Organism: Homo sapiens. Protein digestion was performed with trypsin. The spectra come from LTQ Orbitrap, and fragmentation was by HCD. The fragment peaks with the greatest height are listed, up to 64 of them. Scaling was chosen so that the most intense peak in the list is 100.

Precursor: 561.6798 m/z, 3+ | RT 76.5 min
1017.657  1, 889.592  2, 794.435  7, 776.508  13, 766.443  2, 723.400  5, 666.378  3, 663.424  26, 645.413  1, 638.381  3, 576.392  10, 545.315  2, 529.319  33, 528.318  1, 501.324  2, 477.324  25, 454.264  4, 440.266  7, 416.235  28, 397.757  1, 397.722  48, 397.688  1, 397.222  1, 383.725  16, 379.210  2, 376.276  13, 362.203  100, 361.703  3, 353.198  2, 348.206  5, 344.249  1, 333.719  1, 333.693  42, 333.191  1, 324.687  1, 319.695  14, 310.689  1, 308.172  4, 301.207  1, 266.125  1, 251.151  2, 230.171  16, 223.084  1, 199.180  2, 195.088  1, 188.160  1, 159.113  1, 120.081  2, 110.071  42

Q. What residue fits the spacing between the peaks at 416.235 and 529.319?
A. The match is leucine or isoleucine (L/I): gap 113.084, residue mass 113.084.

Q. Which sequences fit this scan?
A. (+229.16)-ADLHGAIISVTK(+229.16)
P(correct): 0.99
Competing matches: n/a

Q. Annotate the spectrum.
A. y1 (376.28); y2 (477.32); y3 (576.39); y4 (663.42); y5 (776.51); y6 (889.59); y8 (1017.66); b1 (301.21); b2 (416.24); b3 (529.32); b4 (666.38); b4(2+) (333.69); b5 (723.40); b5(2+) (362.20); b6 (794.44); b6(2+) (397.72); b7(2+) (454.26); y4-H2O (645.41); b4-H2O(2+) (324.69); b5-H2O(2+) (353.20); b9-H2O(2+) (545.32); a3 (501.32); a4 (638.38); a6 (766.44); internal-HG (195.09); internal-LH (251.15); internal-HGA (266.13); internal-LHG (308.17); internal-LHGA (379.21); imm(H) (110.07); intact tag (230.17)

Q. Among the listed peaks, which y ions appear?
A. y1, y2, y3, y4, y5, y6 and y8.